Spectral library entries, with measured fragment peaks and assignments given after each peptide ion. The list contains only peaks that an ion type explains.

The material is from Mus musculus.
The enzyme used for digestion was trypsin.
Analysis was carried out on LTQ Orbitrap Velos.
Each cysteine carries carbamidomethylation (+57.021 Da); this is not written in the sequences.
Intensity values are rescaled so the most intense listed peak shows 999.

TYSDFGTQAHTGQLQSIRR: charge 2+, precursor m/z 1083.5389
[157.108,60] y1-H2O+
[158.094,63] y1-NH3+
[175.119,800] y1+
[237.123,425] a2+
[265.123,193] b2+
[314.195,64] y2-NH3+
[449.165,60] b4-H2O+
[467.172,98] b4+
[514.305,117] y4-NH3+
[596.249,56] b11-H2O++
[598.345,90] y10++
[633.856,87] y11++
[642.357,115] y5-NH3+
[653.262,52] b6-H2O+
[697.888,60] y12++
[748.412,57] y13++
[755.463,88] y6-NH3+
[776.921,82] y14++
[841.459,122] y15-H2O++
[841.937,257] y15-NH3++
[850.446,999] y15++
[940.532,266] y8-NH3+
[957.563,74] y8+
[1041.576,367] y9-NH3+
[1074.514,200] precursor-H2O++
[1075.021,371] precursor-NH3++
[1108.477,74] b10+
[1178.646,268] y10-NH3+
[1195.679,57] y10+
[1249.678,179] y11-NH3+
[1377.745,65] y12-NH3+
[1535.780,62] y14-NH3+
Conf.: confident

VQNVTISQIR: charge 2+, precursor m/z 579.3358
[86.097,999] imm(L/I)
[112.088,97] imm(R-NH3)
[158.093,140] y1-NH3+
[175.119,739] y1+
[228.134,299] b2+
[342.181,144] b3+
[503.288,198] y4+
[616.376,142] y5+
[717.428,304] y6+
[930.540,305] y8+
Conf.: confident